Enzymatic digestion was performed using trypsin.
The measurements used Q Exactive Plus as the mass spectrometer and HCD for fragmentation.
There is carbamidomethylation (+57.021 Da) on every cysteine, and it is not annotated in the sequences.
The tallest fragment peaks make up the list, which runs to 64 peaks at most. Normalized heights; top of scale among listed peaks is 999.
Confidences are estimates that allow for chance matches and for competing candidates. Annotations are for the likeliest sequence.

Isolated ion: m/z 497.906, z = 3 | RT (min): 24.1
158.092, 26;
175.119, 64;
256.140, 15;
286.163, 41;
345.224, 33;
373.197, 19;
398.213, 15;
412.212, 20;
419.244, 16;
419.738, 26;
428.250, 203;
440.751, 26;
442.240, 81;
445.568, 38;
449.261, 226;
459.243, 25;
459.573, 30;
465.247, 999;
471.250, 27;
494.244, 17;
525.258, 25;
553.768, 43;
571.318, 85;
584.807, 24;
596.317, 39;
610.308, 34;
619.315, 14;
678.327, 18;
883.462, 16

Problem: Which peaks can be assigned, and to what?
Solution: 158.09 (y_1-NH3); 175.12 (y_1); 256.14 (b_4-H3PO4++); 286.16 (y_5++); 345.22 (y_3); 412.21 (b_7-H3PO4++); 442.24 (y_11+++); 465.25 (parent-H3PO4+++); 525.26 (b_9-H3PO4++); 553.77 (b_10-H3PO4++); 571.32 (y_5); 584.81 (y_10++); 610.31 (b_11-H3PO4++); 883.46 (y_8)

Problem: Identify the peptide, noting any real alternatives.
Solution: S[Phospho]RERPSQPEGLR, firm